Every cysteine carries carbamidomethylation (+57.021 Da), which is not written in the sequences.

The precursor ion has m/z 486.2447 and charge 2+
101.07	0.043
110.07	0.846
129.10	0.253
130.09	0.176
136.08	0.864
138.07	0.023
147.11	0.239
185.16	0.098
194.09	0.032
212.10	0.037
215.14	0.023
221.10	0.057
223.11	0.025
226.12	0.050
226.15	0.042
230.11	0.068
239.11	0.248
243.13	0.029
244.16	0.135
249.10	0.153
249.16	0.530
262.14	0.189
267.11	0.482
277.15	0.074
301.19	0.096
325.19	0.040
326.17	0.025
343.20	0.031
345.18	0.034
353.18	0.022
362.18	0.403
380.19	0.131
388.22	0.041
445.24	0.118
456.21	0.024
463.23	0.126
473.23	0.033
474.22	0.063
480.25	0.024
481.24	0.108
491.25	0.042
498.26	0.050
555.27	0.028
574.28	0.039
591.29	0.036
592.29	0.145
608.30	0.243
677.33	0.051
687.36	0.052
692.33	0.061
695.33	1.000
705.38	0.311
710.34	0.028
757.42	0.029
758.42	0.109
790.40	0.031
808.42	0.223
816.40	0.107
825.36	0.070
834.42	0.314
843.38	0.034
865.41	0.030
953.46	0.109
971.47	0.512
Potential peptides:
* YLSYGSGPK, probability 99%
Formula: C45H66N10O14; Monoisotopic mass: 970.4760 Da; Mass error: -1.2 ppm; Intensity explained: 42%; Backbone bonds with an ion: 8 of 8; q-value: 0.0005; Precursor neutral mass: 970.475 Da
Annotation:
y1-H2O: 129.10
y1-NH3: 130.09
imm Y: 136.08
y1: 147.11
y2-H2O: 226.15
y2: 244.16
a2: 249.16
b2: 277.15
y3: 301.19
y4: 388.22
y5: 445.24
y6: 608.30
y7-H2O: 677.33
y7: 695.33
y8: 808.42

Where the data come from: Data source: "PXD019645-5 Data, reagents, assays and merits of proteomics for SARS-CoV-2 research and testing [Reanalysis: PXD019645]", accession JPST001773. Protease used: trypsin. Instrument for these spectra: Orbitrap Fusion Lumos.